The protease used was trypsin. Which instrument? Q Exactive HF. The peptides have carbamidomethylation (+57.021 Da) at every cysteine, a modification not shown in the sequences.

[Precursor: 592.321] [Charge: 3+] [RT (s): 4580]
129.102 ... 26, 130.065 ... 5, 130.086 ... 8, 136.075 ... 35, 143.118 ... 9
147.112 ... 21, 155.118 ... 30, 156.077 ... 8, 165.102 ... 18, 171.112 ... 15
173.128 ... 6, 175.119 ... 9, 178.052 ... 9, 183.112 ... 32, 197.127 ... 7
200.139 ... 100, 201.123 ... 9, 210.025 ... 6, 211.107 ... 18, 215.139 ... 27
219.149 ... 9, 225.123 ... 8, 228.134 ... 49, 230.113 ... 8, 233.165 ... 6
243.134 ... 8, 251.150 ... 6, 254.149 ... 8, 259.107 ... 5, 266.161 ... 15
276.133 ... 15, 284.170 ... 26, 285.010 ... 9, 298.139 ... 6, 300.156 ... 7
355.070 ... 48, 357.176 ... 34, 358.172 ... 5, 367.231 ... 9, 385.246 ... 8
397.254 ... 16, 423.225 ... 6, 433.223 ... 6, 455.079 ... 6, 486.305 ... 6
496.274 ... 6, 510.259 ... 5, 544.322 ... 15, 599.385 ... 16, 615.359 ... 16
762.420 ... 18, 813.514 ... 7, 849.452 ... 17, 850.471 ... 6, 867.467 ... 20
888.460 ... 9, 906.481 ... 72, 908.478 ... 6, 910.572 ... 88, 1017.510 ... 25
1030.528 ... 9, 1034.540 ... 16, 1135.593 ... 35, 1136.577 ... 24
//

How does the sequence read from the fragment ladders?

A precursor at m/z 592.321 with charge 3+ means a neutral mass of 1773.941 Da.

y ladder as read from the C-terminus, with water plus a proton (19.018) as the base:
y1 147.112: +128.094 = K
y2 284.170: +137.058 = H
y3 397.254: +113.084 = L/I
y4 544.322: +147.068 = F
y5 615.359: +71.037 = A
y6 762.420: +147.061 = F
y7 849.452: +87.032 = S
y8 906.481: +57.029 = G
y9 1034.540: +128.059 = Q
y10 1135.593: +101.053 = T
Subtract the last y ion from the whole peptide (MH+): 639.36 = a stretch that the mass alone does not identify

The b series is read from the N-terminus and starts from a proton (1.007):
b2 228.134: +227.127 = a gap that may be A + R, or L/I + N, or Q + V (this step gives no order)
b3 357.176: +129.042 = E

b 357.176 plus y 1135.593 differs from the neutral mass plus two protons by 283.19 = a stretch that the mass alone does not identify

Putting the steps together: {227.127}E{283.19}TQGSFAFLHK. This is not a full sequence. L is written for L/I.

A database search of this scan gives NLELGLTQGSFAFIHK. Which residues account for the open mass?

227.127: NL, 227.127 by calculation
283.19: LGL, 283.190 by calculation
Calculated mass 1773.941 Da; observed 1773.941 Da.

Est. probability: 99%
Peak labels: 129.102 -> y1-H2O, 130.086 -> y1-NH3, 143.118 -> LG-CO internal, 147.112 -> y1, 171.112 -> LG internal, 197.127 -> LT-H2O internal, 200.139 -> a2, 211.107 -> b2-NH3, 215.139 -> LT internal, 225.123 -> LE-H2O internal, 228.134 -> b2, 230.113 -> TQ internal, 243.134 -> LE internal, 251.150 -> IH internal, 266.161 -> y2-H2O, 284.170 -> y2, 300.156 -> ELG internal, 357.176 -> b3, 385.246 -> LGLT internal, 397.254 -> y3, 510.259 -> b5-NH3, 544.322 -> y4, 615.359 -> y5, 762.420 -> y6, 849.452 -> y7, 888.460 -> y8-H2O, 906.481 -> y8, 908.478 -> b9-H2O, 1017.510 -> y9-NH3, 1034.540 -> y9, 1135.593 -> y10